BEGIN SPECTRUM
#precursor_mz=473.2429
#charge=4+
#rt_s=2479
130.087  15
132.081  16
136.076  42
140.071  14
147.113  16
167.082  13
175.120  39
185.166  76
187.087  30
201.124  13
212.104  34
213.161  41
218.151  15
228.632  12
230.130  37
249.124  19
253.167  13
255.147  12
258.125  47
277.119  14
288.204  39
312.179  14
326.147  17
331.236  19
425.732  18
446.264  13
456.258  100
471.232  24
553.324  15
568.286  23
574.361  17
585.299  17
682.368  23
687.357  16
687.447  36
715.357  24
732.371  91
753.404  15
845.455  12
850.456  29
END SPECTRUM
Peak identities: {"y1": 175.120, "y7": 850.456, "b6": 715.357, "b4": 471.232, "y5": 682.368, "b5": 568.286, "y7(2+)": 425.732, "internal-PNN": 326.147, "a6": 687.357, "y6": 753.404, "y4": 553.324, "y2": 312.179}
Hits:
- NAREPFPNNPAEQLHR: near certain
Calculated mass: 1888.9292 Da; Precursor mass error: +7.0 ppm; Explained intensity: 24%; Protein: Pyruvate, phosphate dikinase (ppsA, Q1Q177); Residues: 195-210; Observed mass: 1888.942 Da
Likely interfering peptide: VLFEPSPR, 2+, precursor 472.77. Ions: b2 213.161, y4 456.258, y5 585.299, y6 732.371, y7 845.455

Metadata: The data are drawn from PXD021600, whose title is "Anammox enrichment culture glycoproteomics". The study covers Candidatus Kuenenia stuttgartensis and Candidatus Brocadia sapporoensis. Sample conditions: material: enrichment culture biomass. Protease used: trypsin. Instrument: Q Exactive; fragmentation: HCD.